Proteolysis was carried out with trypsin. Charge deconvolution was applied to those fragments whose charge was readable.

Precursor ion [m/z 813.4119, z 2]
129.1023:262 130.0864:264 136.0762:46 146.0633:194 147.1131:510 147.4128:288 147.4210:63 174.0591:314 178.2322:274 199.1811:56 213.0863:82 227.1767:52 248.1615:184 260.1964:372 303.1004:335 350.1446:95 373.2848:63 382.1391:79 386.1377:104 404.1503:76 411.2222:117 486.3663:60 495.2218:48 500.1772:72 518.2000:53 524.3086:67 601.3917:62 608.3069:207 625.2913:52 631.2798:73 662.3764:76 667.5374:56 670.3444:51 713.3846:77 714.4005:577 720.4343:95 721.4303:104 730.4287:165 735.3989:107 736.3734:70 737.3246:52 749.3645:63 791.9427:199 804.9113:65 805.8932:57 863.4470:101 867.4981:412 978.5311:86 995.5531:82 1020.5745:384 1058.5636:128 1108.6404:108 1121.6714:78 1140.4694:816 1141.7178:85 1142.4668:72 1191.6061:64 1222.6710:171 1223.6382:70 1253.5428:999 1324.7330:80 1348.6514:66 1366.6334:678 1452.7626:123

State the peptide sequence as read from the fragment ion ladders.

The precursor ion (m/z 813.4119, charge 2+) has a neutral mass of 1624.809 Da.

The y ladder begins at 19.018 (water plus a proton) and is read from the C-terminus:
y1 147.1131: +128.0953 = K
y2 260.1964: +113.0833 = L/I
y3 373.2848: +113.0884 = L/I
y4 486.3663: +113.0815 = L/I
y5 601.3917: +115.0254 = D
y6 730.4287: +129.0370 = E
y7 867.4981: +137.0694 = H
y8 995.5531: +128.0550 = Q
y9 1108.6404: +113.0873 = L/I
y10 1222.6710: +114.0306 = N
y12 1452.7626: +230.0916 = possibly E + T, or M + V
Mass difference, last y ion to MH+: 173.05 = M with the terminal +42.01

b-ion ladder, read starting at the N-terminus, from a single proton (1.007):
b1 174.0591: +173.0518 = M with the terminal +42.01
b2 303.1004: +129.0413 = E
b3 404.1503: +101.0499 = T
b4 518.2000: +114.0497 = N
b5 631.2798: +113.0798 = L/I
b 1140.4694: +509.1896 = a gap (residues unknown)
b 1253.5428: +113.0734 = L/I
b 1366.6334: +113.0906 = L/I
What remains between the final b ion and the whole peptide (MH+, less water)? 241.17 = possibly K + L/I

Result: (ac)-METNLQHEDLLIK, 1624.813 Da (calculated). Caveat: nothing in these steps tells L from I.

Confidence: 99%
Identified fragments:
129.1023	y(1)-H2O
130.0864	y(1)-NH3
146.0633	a(1)
147.1131	y(1)
174.0591	b(1)
199.1811	int. LL-CO
227.1767	int. LL
260.1964	y(2)
303.1004	b(2)
373.2848	y(3)
382.1391	int. HED
386.1377	b(3)-H2O
404.1503	b(3)
486.3663	y(4)
495.2218	int. HEDL
500.1772	b(4)-H2O
518.2000	b(4)
601.3917	y(5)
631.2798	b(5)
662.3764	y(11)++
730.4287	y(6)
804.9113	prec-NH3++
867.4981	y(7)
978.5311	y(8)-NH3
995.5531	y(8)
1108.6404	y(9)
1140.4694	b(9)
1222.6710	y(10)
1253.5428	b(10)
1366.6334	b(11)
1452.7626	y(12)